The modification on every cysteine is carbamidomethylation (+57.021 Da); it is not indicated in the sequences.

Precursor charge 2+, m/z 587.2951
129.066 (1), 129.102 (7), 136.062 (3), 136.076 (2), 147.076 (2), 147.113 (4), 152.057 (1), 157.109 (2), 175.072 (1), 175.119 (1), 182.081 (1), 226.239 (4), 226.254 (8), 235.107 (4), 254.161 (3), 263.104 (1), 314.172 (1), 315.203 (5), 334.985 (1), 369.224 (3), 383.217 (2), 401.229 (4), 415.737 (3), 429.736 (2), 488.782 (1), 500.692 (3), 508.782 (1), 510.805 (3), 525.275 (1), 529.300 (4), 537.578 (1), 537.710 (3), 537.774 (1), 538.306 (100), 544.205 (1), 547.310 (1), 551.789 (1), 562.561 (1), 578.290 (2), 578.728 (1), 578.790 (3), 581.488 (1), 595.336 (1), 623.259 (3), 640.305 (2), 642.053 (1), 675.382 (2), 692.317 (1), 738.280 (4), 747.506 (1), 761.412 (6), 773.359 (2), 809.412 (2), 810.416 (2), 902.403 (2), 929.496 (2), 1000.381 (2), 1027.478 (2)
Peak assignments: y1 = 147.113, y3 = 315.203, y7 = 773.359, b2 = 254.161, b3 = 401.229, b5 = 595.336, b9 = 1027.478, y1-H2O = 129.102, y7-H3PO4 = 675.382, b3-H2O = 383.217, b7-H3PO4 = 761.412, b8-H3PO4^2 = 429.736, b9-H3PO4 = 929.496, precursor-H3PO4^2 = 538.306, precursor-H2O^2 = 578.290
ID: RPFPPPS(ph)PAK 99%
Modifications: phosphorylation on S7
Formula: C52H81N14O15P
Mass error: +1.1 ppm
Matched intensity: 61%
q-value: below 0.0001
Order not shown by the fragments: R1-P2, P6-S7, P8-A9

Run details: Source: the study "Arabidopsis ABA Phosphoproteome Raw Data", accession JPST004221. Source organism: Arabidopsis thaliana. Cleaved with trypsin. Instrument: Q Exactive, HCD.